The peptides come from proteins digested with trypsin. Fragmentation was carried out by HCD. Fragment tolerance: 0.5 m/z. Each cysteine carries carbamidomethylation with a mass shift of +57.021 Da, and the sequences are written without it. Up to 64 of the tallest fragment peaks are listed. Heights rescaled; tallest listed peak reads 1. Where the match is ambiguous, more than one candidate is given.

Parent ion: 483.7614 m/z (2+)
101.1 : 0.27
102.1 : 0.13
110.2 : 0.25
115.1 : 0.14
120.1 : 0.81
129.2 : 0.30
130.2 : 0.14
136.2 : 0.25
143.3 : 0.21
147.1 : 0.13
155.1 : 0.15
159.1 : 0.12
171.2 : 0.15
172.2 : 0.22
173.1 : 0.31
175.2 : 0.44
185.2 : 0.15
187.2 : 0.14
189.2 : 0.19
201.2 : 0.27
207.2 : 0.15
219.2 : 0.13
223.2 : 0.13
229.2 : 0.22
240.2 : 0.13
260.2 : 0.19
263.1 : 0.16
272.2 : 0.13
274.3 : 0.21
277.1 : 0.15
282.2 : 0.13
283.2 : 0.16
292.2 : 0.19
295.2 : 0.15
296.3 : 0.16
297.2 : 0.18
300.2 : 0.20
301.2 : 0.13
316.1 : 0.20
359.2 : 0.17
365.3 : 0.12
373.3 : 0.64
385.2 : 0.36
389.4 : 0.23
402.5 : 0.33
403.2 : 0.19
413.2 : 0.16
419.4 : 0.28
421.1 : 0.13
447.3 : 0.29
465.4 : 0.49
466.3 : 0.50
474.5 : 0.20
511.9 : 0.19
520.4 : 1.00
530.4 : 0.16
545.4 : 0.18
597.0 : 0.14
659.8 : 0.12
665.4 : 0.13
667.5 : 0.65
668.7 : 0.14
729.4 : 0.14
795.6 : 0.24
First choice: GNQFFVVR, 99%
Chemical formula: C45H67N13O11; Calculated monoisotopic mass: 965.5083 Da; Matched intensity: 36%; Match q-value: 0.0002; Precursor neutral mass: 965.508 Da; Order not shown by the fragments: G1-N2
Interpreted peaks: [(120.1, "imm F"), (155.1, "b2-NH3"), (172.2, "b2"), (175.2, "y1"), (272.2, "a3"), (274.3, "y2"), (282.2, "b3-H2O"), (283.2, "b3-NH3"), (300.2, "b3"), (373.3, "y3"), (447.3, "b4"), (520.4, "y4"), (667.5, "y5"), (668.7, "y5+i"), (795.6, "y6")]